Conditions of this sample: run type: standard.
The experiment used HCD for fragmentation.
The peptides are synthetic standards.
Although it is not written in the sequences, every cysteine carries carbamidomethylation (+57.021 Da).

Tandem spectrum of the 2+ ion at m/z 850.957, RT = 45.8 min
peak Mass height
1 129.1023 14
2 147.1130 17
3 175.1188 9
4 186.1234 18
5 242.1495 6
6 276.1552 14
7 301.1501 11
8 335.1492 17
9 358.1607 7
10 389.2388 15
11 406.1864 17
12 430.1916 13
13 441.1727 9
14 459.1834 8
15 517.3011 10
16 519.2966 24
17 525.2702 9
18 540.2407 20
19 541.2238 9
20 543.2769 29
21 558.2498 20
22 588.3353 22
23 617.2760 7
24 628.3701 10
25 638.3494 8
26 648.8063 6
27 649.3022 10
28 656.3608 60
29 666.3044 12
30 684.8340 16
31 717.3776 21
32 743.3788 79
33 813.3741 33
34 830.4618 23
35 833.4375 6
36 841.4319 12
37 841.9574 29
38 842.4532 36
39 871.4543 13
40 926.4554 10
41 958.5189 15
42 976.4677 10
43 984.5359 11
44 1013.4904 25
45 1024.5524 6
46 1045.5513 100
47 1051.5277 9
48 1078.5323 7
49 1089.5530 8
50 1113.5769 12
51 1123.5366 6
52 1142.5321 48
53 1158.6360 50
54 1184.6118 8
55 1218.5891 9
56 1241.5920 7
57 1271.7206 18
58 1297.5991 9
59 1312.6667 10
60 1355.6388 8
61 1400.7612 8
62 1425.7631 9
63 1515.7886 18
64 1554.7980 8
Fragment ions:
147.1130	y1 +K
276.1552	y2 +E
389.2388	y3 +L
517.3011	y4 +Q
588.3353	y5 +A
717.3776	y6 +E
830.4618	y7 +L
958.5189	y8 +Q
1045.5513	y9 +S
1158.6360	y10 +I
1271.7206	y11 +L
1400.7612	y12 +E
1515.7886	y13 +D
186.1234	b2 +GK
301.1501	b3 +D
430.1916	b4 +E
543.2769	b5 +L
656.3608	b6 +I
871.4543	b8 +SQ
984.5359	b9 +L
1113.5769	b10 +E
1184.6118	b11 +A
1312.6667	b12 +Q
1425.7631	b13 +L
1554.7980	b14 +E
129.1023	y1-18
525.2702	b5-18
638.3494	b6-18
628.3701	a6
841.9574	p-18(2+)
242.1495	internal-QL
358.1607	internal-DEL
842.4532	p-18(2+) isotope
Likeliest peptide: GKDELISQLEAQLEK
Posterior probability: 0.99
Formula: C73H125N19O27
Monoisotopic mass: 1699.8992 Da
Matched intensity: 58%
Bonds covered: 13 of 14